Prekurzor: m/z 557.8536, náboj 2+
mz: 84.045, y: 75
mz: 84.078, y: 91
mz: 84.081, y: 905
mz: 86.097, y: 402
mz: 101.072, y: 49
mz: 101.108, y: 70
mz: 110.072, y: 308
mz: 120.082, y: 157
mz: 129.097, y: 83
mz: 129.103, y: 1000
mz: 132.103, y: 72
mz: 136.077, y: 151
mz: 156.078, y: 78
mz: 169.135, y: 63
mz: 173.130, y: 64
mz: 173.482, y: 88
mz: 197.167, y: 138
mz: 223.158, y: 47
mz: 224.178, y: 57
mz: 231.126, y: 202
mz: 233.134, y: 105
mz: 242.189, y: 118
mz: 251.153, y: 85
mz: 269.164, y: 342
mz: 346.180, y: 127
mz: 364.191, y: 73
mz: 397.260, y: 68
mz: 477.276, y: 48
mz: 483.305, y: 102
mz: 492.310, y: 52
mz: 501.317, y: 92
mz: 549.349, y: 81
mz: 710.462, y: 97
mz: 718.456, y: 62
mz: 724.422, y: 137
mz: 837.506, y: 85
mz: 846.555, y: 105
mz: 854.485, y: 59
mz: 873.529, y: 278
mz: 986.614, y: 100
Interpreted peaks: 132.103 [y1+], 269.164 [y2+], 397.260 [y3+], 710.462 [y6+], 873.529 [y7+], 986.614 [y8+], 242.189 [b2+], 718.456 [b6+], 846.555 [b7+], 492.310 [b8++], 251.153 [y2-H2O+], 224.178 [b2-H2O+], 483.305 [b8-H2O++], 101.108 [a1+], 549.349 [precursor-NH3++], 346.180 [internal LYS-H2O], 364.191 [internal LYS], 477.276 [internal LYSL], 84.081 [imm K-NH3], 86.097 [imm L/I], 110.072 [imm H], 136.077 [imm Y]
Ranked matches:
- KLYSLLKHL	99%
Chemical formula: C54H91N13O12 | Theoretical neutral mass: 1113.6910 Da | Bond coverage: 6 of 8 | Residues the ladder does not order: S4-L6

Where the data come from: The specimen is from Homo sapiens. Sample details: run type: fraction series; strain: SK-N-MC expressing HLA-A*02:01; material: cells; health: Ewing sarcoma; treatment: interferon gamma; dose: 100 IU/mL; time: 24 h; extract: HLA class I peptides (bb7.2 immunoprecipitation); fraction: 7. No enzymatic digestion preceded the measurement of these peptides. Instrument: Orbitrap Fusion; fragmentation: HCD.